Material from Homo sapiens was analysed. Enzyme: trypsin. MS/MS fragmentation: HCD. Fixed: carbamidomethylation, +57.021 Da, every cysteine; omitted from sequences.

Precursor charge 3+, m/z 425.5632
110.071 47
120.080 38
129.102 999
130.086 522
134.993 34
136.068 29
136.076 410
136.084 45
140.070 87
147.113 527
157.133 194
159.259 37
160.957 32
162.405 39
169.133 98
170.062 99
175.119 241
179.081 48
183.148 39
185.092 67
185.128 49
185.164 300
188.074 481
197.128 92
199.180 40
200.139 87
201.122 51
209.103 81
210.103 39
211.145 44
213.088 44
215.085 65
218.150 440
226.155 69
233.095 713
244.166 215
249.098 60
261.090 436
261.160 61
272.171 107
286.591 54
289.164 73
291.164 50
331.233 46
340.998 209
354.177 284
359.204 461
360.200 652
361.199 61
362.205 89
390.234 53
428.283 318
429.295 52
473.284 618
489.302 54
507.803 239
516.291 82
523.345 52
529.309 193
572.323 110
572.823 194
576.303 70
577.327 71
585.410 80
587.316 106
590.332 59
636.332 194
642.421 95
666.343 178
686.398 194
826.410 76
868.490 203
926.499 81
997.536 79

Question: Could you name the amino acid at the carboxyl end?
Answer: Lysine, symbol K.

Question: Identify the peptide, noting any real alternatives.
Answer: METSLREPLAK
Posterior probability: 99%
Competing matches: n/a

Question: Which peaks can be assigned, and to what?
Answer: y1 147.113, y2 218.150, y3 331.233, y4 428.283, y9(2+) 507.803, y10(2+) 572.323, b2 261.090, y1-H2O 129.102, y1-NH3 130.086, y2-H2O 200.139, y2-NH3 201.122, a2 233.095

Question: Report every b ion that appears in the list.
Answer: b2.

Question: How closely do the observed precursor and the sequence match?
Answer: Calculated m/z 425.5640 implies an error of -1.8 ppm.

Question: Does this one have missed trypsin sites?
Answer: 1 skipped, after R6.

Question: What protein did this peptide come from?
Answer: Serine/threonine-protein phosphatase 2A regulatory subunit B'' subunit alpha (PPP2R3A, Q06190), residues 523 to 533.